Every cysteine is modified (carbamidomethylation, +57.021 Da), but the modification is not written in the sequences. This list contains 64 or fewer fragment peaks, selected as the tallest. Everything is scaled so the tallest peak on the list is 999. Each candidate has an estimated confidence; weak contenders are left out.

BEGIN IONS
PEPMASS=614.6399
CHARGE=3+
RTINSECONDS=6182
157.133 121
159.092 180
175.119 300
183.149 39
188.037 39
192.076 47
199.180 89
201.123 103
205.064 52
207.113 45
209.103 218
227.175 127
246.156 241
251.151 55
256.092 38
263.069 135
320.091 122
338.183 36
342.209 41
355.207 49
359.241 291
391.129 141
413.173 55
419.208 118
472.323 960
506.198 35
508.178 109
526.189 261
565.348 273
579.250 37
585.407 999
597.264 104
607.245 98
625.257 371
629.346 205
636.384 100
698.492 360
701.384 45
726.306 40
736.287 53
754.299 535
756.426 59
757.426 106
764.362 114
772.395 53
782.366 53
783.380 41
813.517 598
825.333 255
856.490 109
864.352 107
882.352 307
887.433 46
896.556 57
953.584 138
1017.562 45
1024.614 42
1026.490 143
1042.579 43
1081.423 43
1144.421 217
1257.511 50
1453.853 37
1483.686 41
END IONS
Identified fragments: y1 +R = 175.119, y2 +A = 246.156, y3 +I = 359.241, y4 +L = 472.323, y5 +I = 585.407, y6 +L = 698.492, y7 +D = 813.517, b2 +AH = 209.103, b5 +SDD = 526.189, b6 +V = 625.257, b7 +E = 754.299, b8 +A = 825.333, b8^2 = 413.173, b9 +G = 882.352, b11 +M[Oxidation]D = 1144.421, b12 +L = 1257.511, y3-NH3 = 342.209, y8-CH4SO = 896.556, y10-CH4SO = 1024.614, b5-H2O = 508.178, b6-H2O = 607.245, b7-H2O = 736.287, b9-H2O = 864.352, b10-H2O^2 = 506.198, a6 = 597.264, a7 = 726.306, internal LI-CO = 199.180, internal GM[Oxidation] = 205.064, internal LI = 227.175, internal M[Oxidation]D = 263.069, internal GM[Oxidation]D = 320.091, internal AGM[Oxidation]D = 391.129
Best match: AHSDDVEAGM[Oxidation]DLILIAR
Assignment confidence: 0.99
Other contenders: -
Chemical formula: C77H128N22O28S; Monoisotopic mass: 1840.8989 Da; Precursor error: -0.6 ppm; Share of listed intensity explained: 74%; Precursor neutral mass: 1840.898 Da

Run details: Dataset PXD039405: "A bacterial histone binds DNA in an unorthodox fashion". Recorded for this sample: organism: Bdellovibrio bacteriovorus; material: cells; extract: whole cell extract; method: Q Exactive, HCD, 120 min gradient. The digestion used trypsin. Acquired with HCD fragmentation.